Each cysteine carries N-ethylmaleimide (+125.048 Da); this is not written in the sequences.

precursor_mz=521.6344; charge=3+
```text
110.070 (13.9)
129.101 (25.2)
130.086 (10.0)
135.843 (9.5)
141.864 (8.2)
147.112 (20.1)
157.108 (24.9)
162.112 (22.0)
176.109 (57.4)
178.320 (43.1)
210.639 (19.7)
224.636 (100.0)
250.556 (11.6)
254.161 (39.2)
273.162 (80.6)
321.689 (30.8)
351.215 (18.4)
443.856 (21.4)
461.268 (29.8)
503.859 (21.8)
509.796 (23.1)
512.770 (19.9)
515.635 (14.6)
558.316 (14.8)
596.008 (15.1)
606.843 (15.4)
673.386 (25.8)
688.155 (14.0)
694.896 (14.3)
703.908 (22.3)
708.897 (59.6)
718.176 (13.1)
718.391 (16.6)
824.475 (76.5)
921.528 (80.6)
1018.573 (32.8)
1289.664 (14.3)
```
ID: RPPPPPPPGRPGAAAK
Assignment confidence: near certain, 99%
PTMs: none
Matched intensity: 72%
Backbone bonds with an ion: 9 of 15
Stretches of unproven order: P8-A14
Annotation: y1-H2O+ 129.101 | y1-NH3+ 130.086 | y1+ 147.112 | b3++ 176.109 | b4++ 224.636 | b2+ 254.161 | b5++ 273.162 | b6++ 321.689 | b3+ 351.215 | y10++ 461.268 | y11++ 509.796 | precursor-H2O+++ 515.635 | y12++ 558.316 | y13++ 606.843 | b14++ 673.386 | y15++ 703.908 | b15++ 708.897 | y9+ 824.475 | y10+ 921.528 | y11+ 1018.573

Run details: Organisms in this study: Yarrowia lipolytica and Rhodotorula toruloides. Recorded for this sample: strain: IFO0880; material: cells; method: label-free data-dependent acquisition, Orbitrap Fusion Lumos. Digestion was done with trypsin. Fragmentation method: HCD.